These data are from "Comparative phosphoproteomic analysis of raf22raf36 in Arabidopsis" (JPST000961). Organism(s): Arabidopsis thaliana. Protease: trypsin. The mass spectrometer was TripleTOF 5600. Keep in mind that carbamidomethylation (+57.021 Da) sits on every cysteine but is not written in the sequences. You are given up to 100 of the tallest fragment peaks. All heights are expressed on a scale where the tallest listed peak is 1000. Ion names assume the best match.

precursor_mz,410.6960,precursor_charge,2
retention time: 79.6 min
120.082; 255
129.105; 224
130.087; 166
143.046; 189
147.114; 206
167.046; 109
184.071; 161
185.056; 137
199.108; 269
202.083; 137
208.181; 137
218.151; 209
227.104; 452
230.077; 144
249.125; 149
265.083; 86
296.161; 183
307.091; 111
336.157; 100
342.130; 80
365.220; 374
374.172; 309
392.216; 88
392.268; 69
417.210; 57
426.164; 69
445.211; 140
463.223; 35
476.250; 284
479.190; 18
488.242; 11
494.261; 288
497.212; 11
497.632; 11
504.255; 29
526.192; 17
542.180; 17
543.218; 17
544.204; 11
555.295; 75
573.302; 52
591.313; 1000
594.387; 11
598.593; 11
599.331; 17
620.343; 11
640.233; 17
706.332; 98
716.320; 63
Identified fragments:
- 120.08: imm F
- 130.09: y1-NH3
- 147.11: y1
- 199.11: internal PE-CO
- 202.08: a2
- 218.15: y2
- 227.10: internal PE
- 230.08: b2
- 296.16: y5^2+
- 342.13: internal DPE
- 365.22: y3
- 374.17: internal PEF
- 445.21: internal PEFA
- 476.25: y4-H2O
- 494.26: y4
- 573.30: y5-H2O
- 591.31: y5
- 706.33: y6
Assignment: NDPEFAK
Match confidence: confident, 99%
Elemental formula: C36H53N9O13
Precursor error: +1.4 ppm
Share of listed intensity explained: 69%
Backbone bonds with an ion: 6 of 6
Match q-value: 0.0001
Measured neutral mass: 819.377 Da
Residues the ladder does not order: none